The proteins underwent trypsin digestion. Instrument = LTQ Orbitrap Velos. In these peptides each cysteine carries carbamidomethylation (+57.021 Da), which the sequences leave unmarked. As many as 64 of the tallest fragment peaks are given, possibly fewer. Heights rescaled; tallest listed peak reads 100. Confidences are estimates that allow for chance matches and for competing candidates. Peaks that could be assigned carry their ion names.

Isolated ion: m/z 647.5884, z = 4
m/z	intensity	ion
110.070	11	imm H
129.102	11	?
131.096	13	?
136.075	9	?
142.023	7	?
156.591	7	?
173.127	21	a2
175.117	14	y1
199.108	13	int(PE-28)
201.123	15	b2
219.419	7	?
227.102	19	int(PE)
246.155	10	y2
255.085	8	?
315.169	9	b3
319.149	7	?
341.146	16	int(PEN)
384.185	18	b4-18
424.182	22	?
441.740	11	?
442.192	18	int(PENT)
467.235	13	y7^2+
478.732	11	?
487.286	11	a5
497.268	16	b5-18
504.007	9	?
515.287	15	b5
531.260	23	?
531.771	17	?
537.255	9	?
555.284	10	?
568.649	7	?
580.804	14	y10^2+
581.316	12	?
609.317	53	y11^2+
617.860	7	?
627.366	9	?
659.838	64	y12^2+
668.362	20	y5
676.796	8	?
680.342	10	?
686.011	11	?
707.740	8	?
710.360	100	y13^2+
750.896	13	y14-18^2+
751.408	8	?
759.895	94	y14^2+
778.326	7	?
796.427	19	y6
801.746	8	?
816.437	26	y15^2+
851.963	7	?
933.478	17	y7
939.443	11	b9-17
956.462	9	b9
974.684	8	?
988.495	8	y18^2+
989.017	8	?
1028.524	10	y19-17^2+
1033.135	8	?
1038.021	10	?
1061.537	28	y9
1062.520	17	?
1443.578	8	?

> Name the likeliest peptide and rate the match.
{"LSNSLPENTIVTTGVGAHQHWVAR": 0.99}

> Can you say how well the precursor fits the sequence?
The theoretical value, m/z 647.5898, yields a relative error of -2.2 ppm.

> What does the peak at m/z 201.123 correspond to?
The signal at m/z 201.123 is annotated b2: the first 2 residues (LS), charge 1+.